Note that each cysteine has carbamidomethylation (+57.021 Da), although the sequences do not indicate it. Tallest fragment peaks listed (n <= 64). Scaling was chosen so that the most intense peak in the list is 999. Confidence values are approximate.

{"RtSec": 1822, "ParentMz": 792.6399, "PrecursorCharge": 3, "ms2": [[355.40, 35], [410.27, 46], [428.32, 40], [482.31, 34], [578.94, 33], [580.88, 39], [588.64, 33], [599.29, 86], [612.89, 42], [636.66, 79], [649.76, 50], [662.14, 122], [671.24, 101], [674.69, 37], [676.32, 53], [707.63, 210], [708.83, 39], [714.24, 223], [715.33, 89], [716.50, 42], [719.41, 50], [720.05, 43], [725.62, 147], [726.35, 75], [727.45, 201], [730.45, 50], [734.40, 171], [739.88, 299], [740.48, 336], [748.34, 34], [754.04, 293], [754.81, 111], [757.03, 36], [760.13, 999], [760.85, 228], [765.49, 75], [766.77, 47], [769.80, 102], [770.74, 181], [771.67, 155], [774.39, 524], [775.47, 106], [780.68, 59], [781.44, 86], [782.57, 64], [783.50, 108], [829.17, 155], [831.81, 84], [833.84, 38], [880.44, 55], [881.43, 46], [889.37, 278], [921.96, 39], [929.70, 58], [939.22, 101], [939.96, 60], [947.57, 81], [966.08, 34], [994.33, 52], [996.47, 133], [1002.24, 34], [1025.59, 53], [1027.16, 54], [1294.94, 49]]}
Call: TGPEDVDDPQHCSGS(ph)PEDTPR [very likely, 85%] or TGPEDVDDPQHCSGSPEDT(ph)PR [long shot, 15%]
Calculated mass: 2374.9009 Da | Backbone bonds with an ion: 8 of 20 | Measured neutral mass: 2374.898 Da
Matched peaks for the leading candidate: 599.29 b6 | 612.89 y11-H3PO4^2 | 662.14 y11^2 | 676.32 b12^2 | 714.24 y6 or b7 | 725.62 y12^2 or y13-H3PO4^2 | 748.34 b14^2 | 760.13 prec-H3PO4^3 | 774.39 y13^2 | 829.17 b8 | 831.81 y14^2 or b15^2 | 889.37 y15^2 | 939.22 y16^2 | 947.57 y17-H3PO4^2 | 996.47 y17^2 | 1002.24 b18^2

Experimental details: Species of origin: Mus musculus. Conditions of this sample: run type: fraction series; material: testis; extract: phosphopeptides, SCX-IMAC enrichment; fraction: 7. The digesting enzyme was trypsin. The fragmentation method was CID, and the measurements were made on LTQ Orbitrap. Expect fragment mass errors of up to 0.5 m/z.